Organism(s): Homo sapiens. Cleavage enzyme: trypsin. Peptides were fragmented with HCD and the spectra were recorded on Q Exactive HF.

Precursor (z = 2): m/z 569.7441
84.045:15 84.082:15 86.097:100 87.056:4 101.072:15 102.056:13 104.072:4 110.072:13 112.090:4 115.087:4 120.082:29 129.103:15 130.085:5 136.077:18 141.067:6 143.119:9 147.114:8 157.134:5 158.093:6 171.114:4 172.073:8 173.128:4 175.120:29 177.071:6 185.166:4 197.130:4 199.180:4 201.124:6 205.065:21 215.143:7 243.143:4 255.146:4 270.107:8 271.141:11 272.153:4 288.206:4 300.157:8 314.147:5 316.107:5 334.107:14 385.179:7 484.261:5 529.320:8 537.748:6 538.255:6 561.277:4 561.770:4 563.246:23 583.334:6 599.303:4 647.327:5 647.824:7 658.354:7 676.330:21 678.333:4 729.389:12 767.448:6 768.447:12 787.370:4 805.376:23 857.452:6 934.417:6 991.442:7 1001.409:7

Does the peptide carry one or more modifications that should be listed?
Affirmative: carbamidomethylation on the N-terminus and oxidation on M1.

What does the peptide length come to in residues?
Residue count: 8.

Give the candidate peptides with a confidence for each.
[+57.0215]-M[+15.9949]EEEDKER
Match probability: 85%
Other possibilities: M[+15.9949]E[+57.0215]EEDKER (confidence 5%)
Too few site-determining ions to place the modification firmly.

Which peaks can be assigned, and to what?
y1 = 175.120 | y6 = 805.376 | y5 = 676.330 | b1 = 205.065 | imm. E-H2O = 84.045 | imm. K-NH3 = 84.082 | b2 = 334.107 | imm. E = 102.056 | a1 = 177.071 | y7 = 934.417 | y1-NH3 = 158.093 | y6-H2O = 787.370

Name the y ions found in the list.
y1, y5, y6 and y7.

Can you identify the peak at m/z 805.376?
m/z 805.376 is due to y6, that is, the last 6 residues (EEDKER), charge 1+.

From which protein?
Caldesmon (CALD1, Q05682), residues 257 to 264.

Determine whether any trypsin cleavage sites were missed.
1 found, after K6.